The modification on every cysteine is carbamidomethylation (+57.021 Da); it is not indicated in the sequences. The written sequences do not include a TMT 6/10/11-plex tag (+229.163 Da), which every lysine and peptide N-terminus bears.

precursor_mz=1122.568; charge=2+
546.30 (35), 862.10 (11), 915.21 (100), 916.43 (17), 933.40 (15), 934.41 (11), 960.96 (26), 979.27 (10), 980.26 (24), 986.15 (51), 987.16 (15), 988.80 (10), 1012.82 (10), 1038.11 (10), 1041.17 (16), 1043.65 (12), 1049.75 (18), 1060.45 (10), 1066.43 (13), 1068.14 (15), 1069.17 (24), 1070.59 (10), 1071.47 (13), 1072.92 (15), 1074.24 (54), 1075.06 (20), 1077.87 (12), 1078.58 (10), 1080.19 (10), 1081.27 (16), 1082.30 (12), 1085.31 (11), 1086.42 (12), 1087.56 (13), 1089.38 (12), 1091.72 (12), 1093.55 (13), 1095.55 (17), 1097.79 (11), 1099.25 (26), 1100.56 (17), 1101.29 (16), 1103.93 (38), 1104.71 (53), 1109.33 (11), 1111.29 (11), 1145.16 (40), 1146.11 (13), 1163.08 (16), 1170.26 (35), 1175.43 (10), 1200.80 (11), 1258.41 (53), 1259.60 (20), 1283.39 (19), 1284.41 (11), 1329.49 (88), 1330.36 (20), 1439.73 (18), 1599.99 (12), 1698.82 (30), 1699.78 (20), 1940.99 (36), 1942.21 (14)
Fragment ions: 546.30 b4 or y6; 862.10 b7; 915.21 y10; 979.27 y21^2; 986.15 y11; 987.16 y11+i; 1074.24 b9; 1075.06 b9+i; 1081.27 y12-18; 1082.30 y12-18+i; 1099.25 y12; 1145.16 b10; 1146.11 b10+i; 1170.26 y13; 1258.41 b11; 1259.60 b11+i; 1283.39 y14; 1284.41 y14+i; 1329.49 b12; 1330.36 b12+i; 1439.73 y16; 1698.82 y18 or b16
Assignment: GSGDVCGVLALAPGTNAGDGAR, 99%
Mods: only the fixed ones
Elemental formula: C89[13C]4H155N28[15N]O33S
Theoretical neutral mass: 2243.1167 Da
Bonds covered: 8 of 21
Protein: Probable N-acetyltransferase 14 (NAT14, Q8WUY8)
Organism: Homo sapiens

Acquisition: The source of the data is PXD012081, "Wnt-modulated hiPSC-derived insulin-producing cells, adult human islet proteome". Organism: Homo sapiens. Sample details: run type: fraction series; material: hiPSC-derived pancreatic endocrine cells and adult pancreatic islets (mixed in TMT pool); extract: basic pH reversed-phase peptide fraction. Peptides were produced with trypsin as the protease. Setup: Orbitrap Fusion, CID. Fragment tolerance: 0.5 m/z.